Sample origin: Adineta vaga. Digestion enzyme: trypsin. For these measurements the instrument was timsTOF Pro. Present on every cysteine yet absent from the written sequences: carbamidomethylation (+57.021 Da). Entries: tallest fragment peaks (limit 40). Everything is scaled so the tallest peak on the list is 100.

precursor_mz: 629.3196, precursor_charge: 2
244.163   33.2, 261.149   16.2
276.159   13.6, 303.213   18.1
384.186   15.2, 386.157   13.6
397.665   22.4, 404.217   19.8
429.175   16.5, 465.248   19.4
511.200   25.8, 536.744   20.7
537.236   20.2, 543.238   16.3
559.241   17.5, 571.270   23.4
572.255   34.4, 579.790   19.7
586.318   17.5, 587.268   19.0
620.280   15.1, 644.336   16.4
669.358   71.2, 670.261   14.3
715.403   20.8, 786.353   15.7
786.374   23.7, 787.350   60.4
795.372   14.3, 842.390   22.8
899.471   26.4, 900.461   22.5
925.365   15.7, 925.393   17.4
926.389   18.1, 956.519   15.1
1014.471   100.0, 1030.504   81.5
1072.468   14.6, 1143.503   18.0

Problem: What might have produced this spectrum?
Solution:
1. VQAEDKDIDPK, confident

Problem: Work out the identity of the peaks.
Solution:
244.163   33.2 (y2), 261.149   16.2 (?)
276.159   13.6 (?), 303.213   18.1 (?)
384.186   15.2 (?), 386.157   13.6 (?)
397.665   22.4 (?), 404.217   19.8 (?)
429.175   16.5 (?), 465.248   19.4 (?)
511.200   25.8 (?), 536.744   20.7 (?)
537.236   20.2 (?), 543.238   16.3 (b5)
559.241   17.5 (?), 571.270   23.4 (y10-17^2+)
572.255   34.4 (?), 579.790   19.7 (y10^2+)
586.318   17.5 (?), 587.268   19.0 (?)
620.280   15.1 (?), 644.336   16.4 (?)
669.358   71.2 (?), 670.261   14.3 (?)
715.403   20.8 (y6), 786.353   15.7 (b7)
786.374   23.7 (?), 787.350   60.4 (?)
795.372   14.3 (?), 842.390   22.8 (?)
899.471   26.4 (?), 900.461   22.5 (?)
925.365   15.7 (?), 925.393   17.4 (?)
926.389   18.1 (?), 956.519   15.1 (?)
1014.471   100.0 (b9), 1030.504   81.5 (y9)
1072.468   14.6 (?), 1143.503   18.0 (?)